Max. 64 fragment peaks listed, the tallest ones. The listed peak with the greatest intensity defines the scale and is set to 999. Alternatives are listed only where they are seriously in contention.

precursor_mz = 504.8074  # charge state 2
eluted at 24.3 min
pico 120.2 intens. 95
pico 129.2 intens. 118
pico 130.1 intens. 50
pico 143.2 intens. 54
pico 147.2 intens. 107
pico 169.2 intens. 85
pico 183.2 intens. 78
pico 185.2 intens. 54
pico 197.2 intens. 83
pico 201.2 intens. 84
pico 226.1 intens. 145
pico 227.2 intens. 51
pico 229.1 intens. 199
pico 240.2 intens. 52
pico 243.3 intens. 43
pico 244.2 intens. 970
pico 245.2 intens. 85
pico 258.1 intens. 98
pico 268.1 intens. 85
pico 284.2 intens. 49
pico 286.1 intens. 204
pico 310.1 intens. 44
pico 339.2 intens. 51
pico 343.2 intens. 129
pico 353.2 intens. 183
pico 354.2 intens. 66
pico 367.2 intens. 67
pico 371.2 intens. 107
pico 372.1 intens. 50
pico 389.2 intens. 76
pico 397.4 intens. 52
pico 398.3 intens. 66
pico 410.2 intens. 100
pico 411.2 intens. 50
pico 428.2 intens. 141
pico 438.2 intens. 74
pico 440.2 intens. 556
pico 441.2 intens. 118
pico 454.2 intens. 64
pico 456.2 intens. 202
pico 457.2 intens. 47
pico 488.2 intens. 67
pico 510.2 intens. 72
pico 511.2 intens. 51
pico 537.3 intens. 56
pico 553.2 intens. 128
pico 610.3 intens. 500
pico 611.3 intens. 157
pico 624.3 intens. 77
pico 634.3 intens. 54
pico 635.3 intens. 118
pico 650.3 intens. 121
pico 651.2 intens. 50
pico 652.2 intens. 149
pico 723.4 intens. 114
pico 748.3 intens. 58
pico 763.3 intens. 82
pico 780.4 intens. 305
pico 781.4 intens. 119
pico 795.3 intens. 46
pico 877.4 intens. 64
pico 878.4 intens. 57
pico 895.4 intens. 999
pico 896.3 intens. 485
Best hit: IN[Deamidated]GLGLPVPK - firm
PTMs: deamidation on N2
Precursor mass error: -1.3 ppm
From protein: DnaJ protein homolog 1 (DnaJ-1, Q24133)
Fragment ions: 129.2 is y1-H2O; 147.2 is y1; 201.2 is a2; 226.1 is y2-H2O; 229.1 is b2; 244.2 is y2; 258.1 is a3; 268.1 is b3-H2O; 286.1 is b3; 343.2 is y3; 371.2 is a4; 428.2 is a5; 438.2 is b5-H2O; 440.2 is y4; 441.2 is y4 iso1; 456.2 is b5; 457.2 is b5 iso1; 553.2 is y5; 610.3 is y6; 611.3 is y6 iso1; 723.4 is y7; 748.3 is b8-NH3; 763.3 is y8-NH3; 780.4 is y8; 781.4 is y8 iso1; 895.4 is y9; 896.3 is y9 iso1

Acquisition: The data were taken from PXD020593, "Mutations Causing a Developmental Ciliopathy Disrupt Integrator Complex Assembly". Organisms in this study: Drosophila melanogaster and Homo sapiens. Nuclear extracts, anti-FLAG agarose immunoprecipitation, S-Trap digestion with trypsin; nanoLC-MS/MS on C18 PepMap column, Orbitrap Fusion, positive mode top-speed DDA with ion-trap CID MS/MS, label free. Sample details: strain: S2. The protease here was trypsin. Instrument | Orbitrap Fusion. MS2 resolution: low (0.5 m/z tolerance).